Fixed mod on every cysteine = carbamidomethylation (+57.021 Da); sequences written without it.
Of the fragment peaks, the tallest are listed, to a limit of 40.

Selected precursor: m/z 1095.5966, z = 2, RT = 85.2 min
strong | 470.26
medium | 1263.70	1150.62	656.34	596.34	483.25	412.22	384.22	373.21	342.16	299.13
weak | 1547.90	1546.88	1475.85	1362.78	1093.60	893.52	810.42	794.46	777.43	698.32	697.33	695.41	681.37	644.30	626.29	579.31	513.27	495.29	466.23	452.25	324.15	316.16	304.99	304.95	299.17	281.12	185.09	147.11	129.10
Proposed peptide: MTPSNIAIVLGPNLLWPPEK 99%
Elemental formula: C102H164N24O27S
Calculated monoisotopic mass: 2189.1918 Da
Mass error: -6.0 ppm
Backbone bonds with an ion: 10 of 19
Ion assignments: 147.11 y1, 373.21 y3, 470.26 y4, 656.34 y5, 1093.60 y9, 1150.62 y10, 1263.70 y11, 1362.78 y12, 1475.85 y13, 1546.88 y14, 644.30 b6, 129.10 y1-H2O, 452.25 y4-H2O, 626.29 b6-H2O, 697.33 b7-H2O, 698.32 b7-NH3, 810.42 b8-H2O, 185.09 int. PS, 281.12 int. PSN-H2O, 299.13 int. PSN, 299.17 int. NIA, 324.15 int. PPE, 412.22 int. PSNI, 483.25 int. PSNIA, 596.34 int. PSNIAI, 1547.90 y14 M+1

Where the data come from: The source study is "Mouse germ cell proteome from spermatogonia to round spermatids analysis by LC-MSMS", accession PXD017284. The sample comes from Mus musculus. Sample conditions: material: male germ cells; fraction: fraction 5. Enzyme: trypsin. Instrument = Q Exactive HF; fragmentation = HCD.